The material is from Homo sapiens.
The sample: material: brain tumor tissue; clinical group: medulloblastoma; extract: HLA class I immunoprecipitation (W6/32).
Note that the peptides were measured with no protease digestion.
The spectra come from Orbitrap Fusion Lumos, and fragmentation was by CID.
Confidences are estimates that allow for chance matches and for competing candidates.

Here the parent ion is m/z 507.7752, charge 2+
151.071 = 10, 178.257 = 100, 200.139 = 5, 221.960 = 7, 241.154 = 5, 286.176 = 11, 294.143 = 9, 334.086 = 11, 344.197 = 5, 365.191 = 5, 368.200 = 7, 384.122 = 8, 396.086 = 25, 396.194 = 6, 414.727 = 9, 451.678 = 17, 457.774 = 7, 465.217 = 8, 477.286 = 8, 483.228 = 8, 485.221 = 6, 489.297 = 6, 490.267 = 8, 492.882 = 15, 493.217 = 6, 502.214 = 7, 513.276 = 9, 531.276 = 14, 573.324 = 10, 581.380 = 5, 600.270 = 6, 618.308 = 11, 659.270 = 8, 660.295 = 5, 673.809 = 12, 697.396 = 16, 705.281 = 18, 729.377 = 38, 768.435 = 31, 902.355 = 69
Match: VSVCRSPVPA
ID confidence: unlikely
Competing matches: LALGEASSLGP (unlikely)
The evidence is split between these peptides.
Marked peaks (best match): 286.176 b3, 365.191 b7 2+, 414.727 b8 2+, 729.377 b7